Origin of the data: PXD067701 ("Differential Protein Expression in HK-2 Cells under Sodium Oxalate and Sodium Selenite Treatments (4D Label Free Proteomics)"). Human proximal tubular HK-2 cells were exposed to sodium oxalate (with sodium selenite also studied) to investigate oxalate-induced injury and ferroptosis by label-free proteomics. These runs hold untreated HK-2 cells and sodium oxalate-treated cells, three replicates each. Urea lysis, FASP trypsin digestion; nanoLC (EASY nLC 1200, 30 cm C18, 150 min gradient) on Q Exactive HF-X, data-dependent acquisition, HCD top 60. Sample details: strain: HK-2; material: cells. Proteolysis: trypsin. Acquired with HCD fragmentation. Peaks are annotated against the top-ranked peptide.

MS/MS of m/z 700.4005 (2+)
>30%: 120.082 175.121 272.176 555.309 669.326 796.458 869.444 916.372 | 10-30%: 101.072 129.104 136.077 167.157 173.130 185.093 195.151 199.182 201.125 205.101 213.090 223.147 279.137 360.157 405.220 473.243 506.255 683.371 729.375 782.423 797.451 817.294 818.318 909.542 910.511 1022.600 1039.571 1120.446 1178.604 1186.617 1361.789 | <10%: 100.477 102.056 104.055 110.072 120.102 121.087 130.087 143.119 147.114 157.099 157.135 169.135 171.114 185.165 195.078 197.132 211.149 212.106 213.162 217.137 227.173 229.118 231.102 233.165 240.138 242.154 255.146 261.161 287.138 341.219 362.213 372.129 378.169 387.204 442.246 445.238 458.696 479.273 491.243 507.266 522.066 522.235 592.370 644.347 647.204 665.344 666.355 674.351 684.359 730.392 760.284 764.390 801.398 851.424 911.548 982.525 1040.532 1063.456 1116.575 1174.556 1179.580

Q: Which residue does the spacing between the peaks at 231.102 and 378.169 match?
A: The gap equals 147.067 and corresponds to phenylalanine (F), which has a residue mass of 147.068.

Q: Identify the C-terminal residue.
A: R (arginine).

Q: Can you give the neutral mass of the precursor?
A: Neutral mass: 1398.786 Da; formula: (m/z − 1.00728) × 2.

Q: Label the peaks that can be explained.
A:
* 175.121 = y1
* 272.176 = y2
* 555.309 = y4
* 683.371 = y5
* 796.458 = y6
* 909.542 = y7
* 231.102 = b2
* 378.169 = b3
* 255.146 = y2-17
* 666.355 = y5-17
* 213.090 = b2-18
* 360.157 = b3-18
* 473.243 = b4-18
* 102.056 = a1
* 362.213 = int TFL
* 101.072 = Imm-Q
* 120.082 = Imm-F
* 121.087 = Imm-F+i

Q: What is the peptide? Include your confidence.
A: ETFLLLQPWPR
Confidence: 99%

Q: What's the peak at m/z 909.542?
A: Identity of m/z 909.542: y7 - the last 7 residues (LLQPWPR), charge 1+.